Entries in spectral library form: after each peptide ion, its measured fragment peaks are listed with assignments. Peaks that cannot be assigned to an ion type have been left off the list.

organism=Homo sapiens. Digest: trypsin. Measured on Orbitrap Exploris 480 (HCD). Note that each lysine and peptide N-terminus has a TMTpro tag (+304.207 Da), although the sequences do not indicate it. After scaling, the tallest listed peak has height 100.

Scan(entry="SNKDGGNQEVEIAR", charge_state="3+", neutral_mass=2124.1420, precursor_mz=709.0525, productMz=[1072.537,175.119,305.214,587.351,392.245,359.241,229.130,158.093,246.156,769.906,1187.565,112.087,844.453,527.313,883.963,506.287,488.282,1015.514], int=[100,86,83,31,24,24,19,19,17,16,13,11,10,9,8,8,7,7], annotation=["y10","y1","cleaved tag","y5","b1","y3","y2-NH3","y1-NH3","y2","b9++","y11","immonium R-NH3","y7","b4++","b11++","b2","y4","y9"])
Match probability: 99%

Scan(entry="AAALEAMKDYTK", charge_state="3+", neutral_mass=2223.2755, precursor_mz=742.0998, productMz=[305.215,451.320,136.076,376.252,518.325,447.289,760.452,552.369,715.433,631.409,830.449,348.255,831.481,962.524], int=[100,89,55,42,38,36,28,23,20,19,16,16,15,11], annotation=["cleaved tag","y1","immonium Y","b1","b3","b2","b5","y2","y3","b4","y4","a1","b6","b7"])
Match probability: 99%

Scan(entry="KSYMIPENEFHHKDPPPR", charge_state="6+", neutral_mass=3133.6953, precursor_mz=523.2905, productMz=[466.277,494.310,559.830,110.071,412.778,136.076,175.119,685.395,305.214,369.225,199.108,352.198,227.103,272.172,369.262,548.337,822.455,120.081,403.773,449.250,754.316,470.188,616.371,341.145,112.087,195.113,244.093,617.258,448.267,255.145,485.304,226.082], int=[100,48,37,24,15,14,10,9,8,7,7,7,6,6,6,5,5,5,4,4,4,4,4,4,3,3,2,2,2,2,2,2], annotation=["y4","b3++","b4++","immonium H","b2++","immonium Y","y1","int. HKD","cleaved tag","y3","int. PE-CO","y3-NH3","int. PE","y2","b1++","int. KD","int. HHKD","immonium F","b2-H2O++","y4-NH3","int. PENEFH","int. PENE","b5++","int. PEN","immonium R-NH3","int. PP","int. EN","int. PENEF","y4-H2O","y2-NH3","b3-H2O++","int. EN-H2O"])
Match probability: 99%

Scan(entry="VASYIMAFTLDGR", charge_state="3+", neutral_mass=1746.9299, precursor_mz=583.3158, productMz=[120.081,232.140,136.076,725.415,562.353,305.215,708.368,838.500,697.423,404.284,475.320,544.341,561.298,707.406], int=[100,74,61,60,49,34,30,27,26,25,23,23,18,17], annotation=["immonium F","y2","immonium Y","b4","b3","cleaved tag","y6","b5","a4","b1","b2","b3-H2O","y5","b4-H2O"])
Match probability: 99%